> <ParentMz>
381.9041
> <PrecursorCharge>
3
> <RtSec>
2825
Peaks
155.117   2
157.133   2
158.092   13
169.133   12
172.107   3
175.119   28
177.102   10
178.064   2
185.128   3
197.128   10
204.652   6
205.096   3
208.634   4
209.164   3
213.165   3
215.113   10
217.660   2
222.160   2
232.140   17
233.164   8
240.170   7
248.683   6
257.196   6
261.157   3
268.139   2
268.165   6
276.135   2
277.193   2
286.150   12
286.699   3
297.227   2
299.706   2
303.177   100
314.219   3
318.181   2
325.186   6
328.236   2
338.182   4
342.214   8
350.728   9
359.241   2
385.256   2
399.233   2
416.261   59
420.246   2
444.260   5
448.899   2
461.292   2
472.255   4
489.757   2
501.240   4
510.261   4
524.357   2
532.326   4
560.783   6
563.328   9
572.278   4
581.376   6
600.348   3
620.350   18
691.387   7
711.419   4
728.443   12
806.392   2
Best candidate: KKPVAGFIAGR
How sure: 99%
Mods: none | Formula: C53H90N16O12 | Error: -1.7 ppm | Protein match: Succinate--CoA ligase [ADP-forming] subunit alpha (sucD, Q5LXC5) | Position in protein: 231-241
Marked peaks: 157.133 is int. IA-CO | 158.092 is y1-NH3 | 169.133 is int. PV-CO | 175.119 is y1 | 177.102 is int. GF-CO | 185.128 is int. IA | 197.128 is int. PV | 205.096 is int. GF | 208.634 is y4++ | 215.113 is y2-NH3 | 232.140 is y2 | 233.164 is int. FI-CO | 240.170 is b2-NH3 | 257.196 is b2 | 261.157 is int. FI | 268.165 is int. PVA | 276.135 is int. AGF | 286.150 is y3-NH3 | 303.177 is y3 | 318.181 is int. GFI | 325.186 is int. PVAG | 399.233 is y4-NH3 | 416.261 is y4 | 444.260 is y9++ | 472.255 is int. PVAGF | 524.357 is b5 | 563.328 is y5 | 581.376 is b6 | 620.350 is y6 | 691.387 is y7 | 711.419 is b7-NH3 | 728.443 is b7

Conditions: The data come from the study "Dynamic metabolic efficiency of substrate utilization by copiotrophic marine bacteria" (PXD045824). Organisms in this study: Alteromonas macleodii and Ruegeria pomeroyi DSS-3. Experimental condition: strain: DSS-3; material: cells; medium: acetate. Digestion: trypsin. The instrument was Orbitrap Fusion.